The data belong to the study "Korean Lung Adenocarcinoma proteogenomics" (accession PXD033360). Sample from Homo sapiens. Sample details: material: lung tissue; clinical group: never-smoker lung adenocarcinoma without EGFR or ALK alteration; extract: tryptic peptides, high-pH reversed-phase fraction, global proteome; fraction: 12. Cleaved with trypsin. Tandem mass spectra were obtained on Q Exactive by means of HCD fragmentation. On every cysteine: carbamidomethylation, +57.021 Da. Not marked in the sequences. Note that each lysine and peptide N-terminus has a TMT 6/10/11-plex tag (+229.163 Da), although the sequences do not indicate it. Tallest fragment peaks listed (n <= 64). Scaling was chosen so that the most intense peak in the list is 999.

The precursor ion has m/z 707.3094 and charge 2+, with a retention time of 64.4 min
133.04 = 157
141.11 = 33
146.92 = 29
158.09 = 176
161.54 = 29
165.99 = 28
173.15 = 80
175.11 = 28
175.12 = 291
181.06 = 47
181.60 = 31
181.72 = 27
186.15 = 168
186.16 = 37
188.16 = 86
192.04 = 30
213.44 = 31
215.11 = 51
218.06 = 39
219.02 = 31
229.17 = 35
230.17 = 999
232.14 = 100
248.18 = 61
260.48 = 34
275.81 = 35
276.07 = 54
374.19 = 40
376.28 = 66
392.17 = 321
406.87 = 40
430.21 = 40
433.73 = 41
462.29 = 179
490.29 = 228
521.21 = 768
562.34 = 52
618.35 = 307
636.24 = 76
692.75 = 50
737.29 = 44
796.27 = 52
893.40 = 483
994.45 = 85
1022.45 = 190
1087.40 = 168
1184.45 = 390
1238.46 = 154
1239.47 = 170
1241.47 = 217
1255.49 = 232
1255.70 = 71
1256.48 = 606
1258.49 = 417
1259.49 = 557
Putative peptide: PYQCDECGR
Certainty: 0.99
Monoisotopic mass: 1412.6016 Da
Intensity explained: 53%
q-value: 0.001
Source protein: Zinc finger protein 22 (ZNF22, P17026)
Residues: 138-146
Taxon: Homo sapiens
Measured neutral mass: 1412.604 Da
Residues whose order the peaks leave open: none
Peak labels:
175.12 y1
232.14 y2
392.17 y3
521.21 y4
636.24 y5
796.27 y6
1087.40 y8
490.29 b2
618.35 b3
893.40 b5
1022.45 b6
158.09 y1-17
215.11 y2-17
462.29 a2
994.45 a6
133.04 immonium C(cam)
230.17 intact tag